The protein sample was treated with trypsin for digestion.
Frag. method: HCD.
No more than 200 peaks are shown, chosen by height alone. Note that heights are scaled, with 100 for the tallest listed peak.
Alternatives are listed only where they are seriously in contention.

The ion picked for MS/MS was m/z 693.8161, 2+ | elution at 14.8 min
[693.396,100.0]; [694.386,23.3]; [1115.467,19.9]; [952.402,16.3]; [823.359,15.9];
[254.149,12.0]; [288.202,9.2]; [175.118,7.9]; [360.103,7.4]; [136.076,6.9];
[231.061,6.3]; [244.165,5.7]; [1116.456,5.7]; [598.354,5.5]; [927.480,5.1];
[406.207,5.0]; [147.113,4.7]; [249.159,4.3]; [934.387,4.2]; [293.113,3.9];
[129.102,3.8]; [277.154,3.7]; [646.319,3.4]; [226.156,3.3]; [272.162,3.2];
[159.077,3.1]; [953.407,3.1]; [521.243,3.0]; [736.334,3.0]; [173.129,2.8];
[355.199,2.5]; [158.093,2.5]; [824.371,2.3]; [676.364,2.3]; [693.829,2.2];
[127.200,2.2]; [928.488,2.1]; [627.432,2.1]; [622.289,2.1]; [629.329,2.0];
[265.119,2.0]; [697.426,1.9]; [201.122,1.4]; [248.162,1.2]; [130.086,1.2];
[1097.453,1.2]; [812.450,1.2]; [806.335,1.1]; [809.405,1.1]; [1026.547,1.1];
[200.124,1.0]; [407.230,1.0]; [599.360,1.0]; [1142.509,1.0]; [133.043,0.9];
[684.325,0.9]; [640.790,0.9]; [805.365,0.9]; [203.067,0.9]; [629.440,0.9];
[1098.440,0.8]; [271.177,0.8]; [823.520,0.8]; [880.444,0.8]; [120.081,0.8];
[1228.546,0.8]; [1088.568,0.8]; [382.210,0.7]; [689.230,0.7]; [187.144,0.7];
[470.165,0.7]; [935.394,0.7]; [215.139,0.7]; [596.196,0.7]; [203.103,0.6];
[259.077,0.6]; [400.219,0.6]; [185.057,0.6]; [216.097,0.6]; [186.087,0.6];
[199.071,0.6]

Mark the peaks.
129.10 (y1-H2O), 130.09 (y1-NH3), 133.04 (immonium C(cam)), 136.08 (immonium Y), 147.11 (y1), 159.08 (b2), 173.13 (internal-SI-CO), 201.12 (internal-SI), 216.10 (internal-NT), 244.17 (a3), 249.16 (internal-IY-CO), 254.15 (b3-H2O), 265.12 (internal-YE-CO), 272.16 (b3), 277.15 (internal-IY), 293.11 (internal-YE), 406.21 (y3), 521.24 (y4), 622.29 (y5), 736.33 (y6), 805.37 (y7-H2O), 806.34 (y7-NH3), 823.36 (y7), 934.39 (y8-H2O), 935.39 (y8-H2O isotope), 952.40 (y8), 953.41 (y8 isotope), 1097.45 (y9-H2O), 1098.44 (y9-NH3), 1115.47 (y9), 1228.55 (y10)

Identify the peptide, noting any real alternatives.
ASIYESNTDC[+57.0215]VK
P(correct): 0.99

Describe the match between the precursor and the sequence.
The mass error is +3.1 ppm, as the calculated m/z is 693.8139.

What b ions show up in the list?
b2 and b3.

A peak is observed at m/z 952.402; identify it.
That peak, m/z 952.402, is y8: the last 8 residues (ESNTDCVK), charge 1+.

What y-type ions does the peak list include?
y1, y3, y4, y5, y6, y7, y8, y9 and y10.